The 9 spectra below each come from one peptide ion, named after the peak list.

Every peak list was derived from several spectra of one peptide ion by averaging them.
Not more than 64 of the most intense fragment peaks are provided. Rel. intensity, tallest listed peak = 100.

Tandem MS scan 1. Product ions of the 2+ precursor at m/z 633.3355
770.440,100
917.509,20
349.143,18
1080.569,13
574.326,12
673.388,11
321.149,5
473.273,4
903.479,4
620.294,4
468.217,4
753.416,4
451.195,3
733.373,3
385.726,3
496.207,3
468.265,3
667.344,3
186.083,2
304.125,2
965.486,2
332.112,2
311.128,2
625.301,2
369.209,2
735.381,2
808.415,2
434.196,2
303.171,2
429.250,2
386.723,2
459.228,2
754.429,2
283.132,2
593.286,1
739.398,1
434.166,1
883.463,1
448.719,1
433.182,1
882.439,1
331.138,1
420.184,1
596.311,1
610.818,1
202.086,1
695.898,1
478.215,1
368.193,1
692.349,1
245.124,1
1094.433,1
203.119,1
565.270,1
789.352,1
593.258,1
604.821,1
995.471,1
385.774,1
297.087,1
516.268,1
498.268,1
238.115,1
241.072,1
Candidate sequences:
1) GQYFPVTAVQR (prob. 0.99)
Assignments:
* 303.171 = y2
* 473.273 = y4
* 574.326 = y5
* 673.388 = y6
* 770.440 = y7
* 385.726 = y7++
* 917.509 = y8
* 1080.569 = y9
* 604.821 = y10++
* 186.083 = b2
* 349.143 = b3
* 496.207 = b4
* 593.286 = b5
* 692.349 = b6
* 753.416 = y7-NH3
* 596.311 = y10-NH3++
* 331.138 = b3-H2O
* 332.112 = b3-NH3
* 478.215 = b4-H2O
* 321.149 = a3
* 468.217 = a4
* 565.270 = a5
* 245.124 = internal-FP
* 369.209 = internal-PVTA
* 754.429 = y7-NH3 isotope

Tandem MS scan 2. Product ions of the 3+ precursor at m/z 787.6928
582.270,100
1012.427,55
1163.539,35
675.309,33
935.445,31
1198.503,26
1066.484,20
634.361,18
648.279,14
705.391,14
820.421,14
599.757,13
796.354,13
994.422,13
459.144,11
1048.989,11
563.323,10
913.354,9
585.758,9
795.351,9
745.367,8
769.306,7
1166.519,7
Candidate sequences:
1) EEEMHLSGVWPMDDAAQFIR (prob. 0.99)
Assignments:
* 563.323 = y4
* 634.361 = y5
* 705.391 = y6
* 820.421 = y7
* 935.445 = y8
* 1066.484 = y9
* 1163.539 = y10
* 582.270 = y10++
* 675.309 = y11++
* 769.306 = b6
* 913.354 = b8
* 1012.427 = b9
* 1198.503 = b10
* 599.757 = b10++
* 648.279 = b11++
* 994.422 = b9-H2O
* 459.144 = internal-PMDD

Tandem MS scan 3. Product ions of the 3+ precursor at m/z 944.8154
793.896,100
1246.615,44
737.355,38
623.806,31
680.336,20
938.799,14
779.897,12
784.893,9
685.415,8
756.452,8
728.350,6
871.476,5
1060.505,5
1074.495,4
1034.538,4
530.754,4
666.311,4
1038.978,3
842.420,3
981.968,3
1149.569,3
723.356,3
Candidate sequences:
1) EGAHTAVSHGLWLNIPDYDAPTQLVK (prob. 0.90)
Assignments:
* 685.415 = y6
* 756.452 = y7
* 871.476 = y8
* 1034.538 = y9
* 1149.569 = y10
* 666.311 = b7
* 1060.505 = b11
* 530.754 = b11++
* 680.336 = b13++
* 737.355 = b14++
* 793.896 = b15++
* 842.420 = b16++
* 1038.978 = b19++
* 1074.495 = b20++
* 728.350 = b14-H2O++
* 784.893 = b15-H2O++
* 938.799 = precursor-H2O+++

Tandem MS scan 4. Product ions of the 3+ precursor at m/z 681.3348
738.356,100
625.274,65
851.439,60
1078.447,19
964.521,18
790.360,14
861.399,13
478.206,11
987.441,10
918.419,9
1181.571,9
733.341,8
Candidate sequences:
1) FAGTLDQGAGC[Carbamidomethyl]LIIFEDSK (prob. 0.99)
Assignments:
* 478.206 = y4
* 625.274 = y5
* 738.356 = y6
* 851.439 = y7
* 964.521 = y8
* 1181.571 = y10
* 733.341 = b7
* 790.360 = b8
* 861.399 = b9
* 918.419 = b10
* 1078.447 = b11

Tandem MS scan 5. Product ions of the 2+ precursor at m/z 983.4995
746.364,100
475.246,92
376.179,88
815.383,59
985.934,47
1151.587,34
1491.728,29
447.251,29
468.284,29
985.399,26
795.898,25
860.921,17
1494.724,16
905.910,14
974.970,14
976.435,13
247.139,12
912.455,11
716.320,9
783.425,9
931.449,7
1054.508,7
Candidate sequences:
1) FVEVPDGAPAAEESVPVPR (prob. 0.90)
Assignments:
* 468.284 = y4
* 783.425 = y7
* 1151.587 = y11
* 1491.728 = y15
* 746.364 = y15++
* 795.898 = y16++
* 247.139 = b2
* 376.179 = b3
* 475.246 = b4
* 815.383 = b8
* 1054.508 = b11
* 447.251 = a4
* 974.970 = precursor-NH3++

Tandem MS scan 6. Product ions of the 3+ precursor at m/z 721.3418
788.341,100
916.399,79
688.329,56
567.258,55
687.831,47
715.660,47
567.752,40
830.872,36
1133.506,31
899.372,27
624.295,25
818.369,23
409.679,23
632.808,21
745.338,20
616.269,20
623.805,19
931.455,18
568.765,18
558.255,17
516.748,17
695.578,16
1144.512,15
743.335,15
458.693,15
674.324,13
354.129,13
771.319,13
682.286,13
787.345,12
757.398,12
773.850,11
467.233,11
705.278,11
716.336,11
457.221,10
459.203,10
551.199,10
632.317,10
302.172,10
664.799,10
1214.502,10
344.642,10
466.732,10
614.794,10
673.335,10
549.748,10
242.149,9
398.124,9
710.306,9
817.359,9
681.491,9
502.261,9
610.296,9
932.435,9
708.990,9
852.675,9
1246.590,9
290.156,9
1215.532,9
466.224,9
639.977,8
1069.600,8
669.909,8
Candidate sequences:
1) EDVHHSIISDLQN[Deamidated]GNPETR (prob. 0.95)
2) EDVHHSIISDLQNGN[Deamidated]PETR (prob. 0.05)
Same sequence; the site is what is uncertain.
Assignments under the best match:
* 502.261 = y4
* 673.335 = y6
* 788.341 = y7
* 916.399 = y8
* 458.693 = y8++
* 1144.512 = y10
* 616.269 = y11++
* 639.977 = y17+++
* 705.278 = b6
* 818.369 = b7
* 409.679 = b7++
* 931.455 = b8
* 466.224 = b8++
* 1133.506 = b10
* 567.258 = b10++
* 1246.590 = b11
* 623.805 = b11++
* 687.831 = b12++
* 745.338 = b13++
* 773.850 = b14++
* 830.872 = b15++
* 771.319 = y7-NH3
* 899.372 = y8-NH3
* 1214.502 = y11-NH3
* 457.221 = b8-H2O++
* 558.255 = b10-H2O++
* 614.794 = b11-H2O++
* 715.660 = precursor-NH3+++
* 242.149 = internal-LQ
* 466.732 = b8++ isotope
* 467.233 = b8++ 2nd isotope
* 567.752 = b10++ isotope
* 688.329 = b12++ isotope

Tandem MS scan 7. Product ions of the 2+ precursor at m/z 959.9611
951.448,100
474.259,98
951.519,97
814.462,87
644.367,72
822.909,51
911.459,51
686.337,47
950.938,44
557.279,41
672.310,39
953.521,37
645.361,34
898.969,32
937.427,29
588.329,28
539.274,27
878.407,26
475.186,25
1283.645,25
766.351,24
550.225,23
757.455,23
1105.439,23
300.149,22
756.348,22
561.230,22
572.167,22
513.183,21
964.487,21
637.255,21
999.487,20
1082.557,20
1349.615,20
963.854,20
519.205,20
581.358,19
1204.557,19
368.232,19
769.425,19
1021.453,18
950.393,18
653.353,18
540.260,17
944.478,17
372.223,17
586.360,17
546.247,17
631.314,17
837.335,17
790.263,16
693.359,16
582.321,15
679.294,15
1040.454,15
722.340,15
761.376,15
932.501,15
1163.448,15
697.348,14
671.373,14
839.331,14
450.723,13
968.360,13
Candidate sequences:
1) EFLC[Carbamidomethyl]SEAMHGLGIPTTR (prob. 0.99)
Assignments:
* 474.259 = y4
* 644.367 = y6
* 757.455 = y7
* 814.462 = y8
* 951.519 = y9
* 1082.557 = y10
* 550.225 = b4
* 637.255 = b5
* 837.335 = b7
* 968.360 = b8
* 1105.439 = b9
* 756.348 = y14-H2O++
* 950.938 = precursor-H2O++
* 951.448 = precursor-NH3++
* 300.149 = internal-PTT
* 645.361 = y6 isotope

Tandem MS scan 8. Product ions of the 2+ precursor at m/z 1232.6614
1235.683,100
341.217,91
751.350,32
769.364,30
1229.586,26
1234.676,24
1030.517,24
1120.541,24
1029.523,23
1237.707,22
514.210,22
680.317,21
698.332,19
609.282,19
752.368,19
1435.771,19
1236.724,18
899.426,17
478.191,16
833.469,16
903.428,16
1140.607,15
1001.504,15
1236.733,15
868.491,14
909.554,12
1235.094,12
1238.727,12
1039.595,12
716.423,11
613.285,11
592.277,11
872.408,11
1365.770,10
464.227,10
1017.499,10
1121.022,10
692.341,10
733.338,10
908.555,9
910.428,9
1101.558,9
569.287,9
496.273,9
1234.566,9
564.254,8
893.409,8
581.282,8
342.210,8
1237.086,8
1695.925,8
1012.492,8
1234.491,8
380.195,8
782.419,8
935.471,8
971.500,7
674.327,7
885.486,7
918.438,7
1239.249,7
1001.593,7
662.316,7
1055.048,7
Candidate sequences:
1) EGPETIAAFIAEPVMGAGGVILPPK (prob. 0.90)
Assignments:
* 341.217 = y3
* 908.555 = y10
* 1039.595 = y11
* 1235.683 = y13
* 1435.771 = y15
* 1695.925 = y17
* 514.210 = b5
* 698.332 = b7
* 769.364 = b8
* 1029.523 = b10
* 1229.586 = b12
* 609.282 = b6-H2O
* 680.317 = b7-H2O
* 751.350 = b8-H2O
* 1030.517 = b10 isotope

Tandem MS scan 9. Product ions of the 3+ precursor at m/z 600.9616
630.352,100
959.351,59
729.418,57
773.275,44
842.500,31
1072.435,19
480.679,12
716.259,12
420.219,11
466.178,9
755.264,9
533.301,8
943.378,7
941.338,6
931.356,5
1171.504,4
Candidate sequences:
1) FHGN[Deamidated]GSN[Deamidated]GWIVPLSWK (prob. 0.90)
Assignments:
* 420.219 = y3
* 533.301 = y4
* 630.352 = y5
* 729.418 = y6
* 842.500 = y7
* 716.259 = b7
* 773.275 = b8
* 959.351 = b9
* 1072.435 = b10
* 1171.504 = b11
* 755.264 = b8-H2O
* 941.338 = b9-H2O
* 931.356 = a9

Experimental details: The material is from Zea mays. Fragmentation method: CID.